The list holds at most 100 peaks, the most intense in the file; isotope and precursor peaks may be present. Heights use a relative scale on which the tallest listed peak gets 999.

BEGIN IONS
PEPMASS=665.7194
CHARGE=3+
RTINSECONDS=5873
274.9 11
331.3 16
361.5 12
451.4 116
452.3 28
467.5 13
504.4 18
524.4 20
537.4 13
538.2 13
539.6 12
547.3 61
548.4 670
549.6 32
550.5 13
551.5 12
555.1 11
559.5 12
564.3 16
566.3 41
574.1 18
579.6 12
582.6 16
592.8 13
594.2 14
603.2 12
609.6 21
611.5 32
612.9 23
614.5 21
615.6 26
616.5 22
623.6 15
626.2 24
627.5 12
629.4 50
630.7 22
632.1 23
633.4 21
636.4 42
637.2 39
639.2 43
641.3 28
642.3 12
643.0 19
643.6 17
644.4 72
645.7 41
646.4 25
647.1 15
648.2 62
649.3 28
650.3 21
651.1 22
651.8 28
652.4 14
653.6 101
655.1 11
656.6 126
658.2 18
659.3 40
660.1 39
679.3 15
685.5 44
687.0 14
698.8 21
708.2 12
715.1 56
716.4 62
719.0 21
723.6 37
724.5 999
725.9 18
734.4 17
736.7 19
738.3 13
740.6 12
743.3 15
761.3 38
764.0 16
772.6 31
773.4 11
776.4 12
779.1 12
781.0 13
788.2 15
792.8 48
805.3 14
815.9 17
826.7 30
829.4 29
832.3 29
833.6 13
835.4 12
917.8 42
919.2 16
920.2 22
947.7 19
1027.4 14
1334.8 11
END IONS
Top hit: (tmtpro)-ELTLADC(cam)NLLPK(tmtpro)
Estimated confidence: 98%
Other candidates: none close
Modified residues: a TMTpro tag on the N-terminus, carbamidomethylation on C7 and a TMTpro tag on K12
Chemical formula: C76[13C]14H153N17[15N]4O26S
Precursor error: -0.2 ppm
Explained intensity: 50%
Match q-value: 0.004
Measured neutral mass: 1994.136 Da
Peak assignments: y(1) = 451.4 | y(2) = 548.4 | b(2) = 547.3 | b(3) = 648.2 | b(4) = 761.3 | b(8)^2+ = 611.5 | b(10)^2+ = 724.5 | y(3)-NH3 = 644.4 | y(1) iso1 = 452.3 | y(2) iso1 = 549.6 | b(3) iso1 = 649.3

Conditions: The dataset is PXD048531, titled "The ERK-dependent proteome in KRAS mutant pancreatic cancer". The material is from Homo sapiens. Sample details: material: cultured cells; health: pancreatic ductal adenocarcinoma (KRAS mutant); extract: total peptides (global proteome); multiplexed conditions: SCH772984 1 uM vs vehicle (DMSO), 1 h and 24 h; fraction: 8. Digestion: trypsin. For these measurements the instrument was Orbitrap Fusion Lumos and fragmentation was done by CID. Fragments were measured at unit resolution, so match them within 0.5 m/z.